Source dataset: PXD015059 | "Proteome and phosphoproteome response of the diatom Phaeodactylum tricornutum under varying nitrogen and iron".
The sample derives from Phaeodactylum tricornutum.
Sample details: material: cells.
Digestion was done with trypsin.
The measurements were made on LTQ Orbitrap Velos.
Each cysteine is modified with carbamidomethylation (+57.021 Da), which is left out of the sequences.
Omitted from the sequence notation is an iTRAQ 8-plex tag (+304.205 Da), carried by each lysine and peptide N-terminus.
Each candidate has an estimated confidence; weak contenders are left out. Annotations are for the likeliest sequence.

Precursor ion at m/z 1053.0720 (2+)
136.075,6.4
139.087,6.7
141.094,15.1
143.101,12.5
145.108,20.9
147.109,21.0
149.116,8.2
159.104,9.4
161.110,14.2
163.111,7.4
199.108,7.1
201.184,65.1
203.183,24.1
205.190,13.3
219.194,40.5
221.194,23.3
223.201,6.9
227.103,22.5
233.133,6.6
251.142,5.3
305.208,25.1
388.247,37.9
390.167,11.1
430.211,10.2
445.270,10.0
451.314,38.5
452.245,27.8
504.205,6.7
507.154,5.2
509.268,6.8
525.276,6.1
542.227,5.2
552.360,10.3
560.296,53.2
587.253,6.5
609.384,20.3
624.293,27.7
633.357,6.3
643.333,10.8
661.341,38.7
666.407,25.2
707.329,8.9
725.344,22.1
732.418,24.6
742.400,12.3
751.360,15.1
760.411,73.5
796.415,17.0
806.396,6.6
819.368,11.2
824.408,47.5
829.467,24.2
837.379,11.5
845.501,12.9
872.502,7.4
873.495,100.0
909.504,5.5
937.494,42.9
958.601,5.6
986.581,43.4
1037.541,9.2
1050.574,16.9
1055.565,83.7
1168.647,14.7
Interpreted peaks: 451.31 = y1, 552.36 = y2, 609.38 = y3, 666.41 = y4, 829.47 = y5, 1055.57 = y7, 1168.65 = y8, 452.25 = b1, 509.27 = b2, 624.29 = b3, 725.34 = b4, 824.41 = b5, 937.49 = b6, 1050.57 = b7, 1037.54 = y7-H2O, 732.42 = y11-H2O^2, 445.27 = b2-CH4SO, 560.30 = b3-CH4SO, 661.34 = b4-CH4SO, 707.33 = b4-H2O, 760.41 = b5-CH4SO, 806.40 = b5-H2O, 873.50 = b6-CH4SO, 986.58 = b7-CH4SO, 796.42 = a5, 390.17 = internal PEY, 504.21 = internal PEYGG, 136.08 = immonium Y
Best match: M(+15.99)GDTVLLPEYGGTK
Est. probability: 0.99
Mods: oxidation on M1 | Calculated monoisotopic mass: 2104.1336 Da | Precursor mass error: -2.0 ppm | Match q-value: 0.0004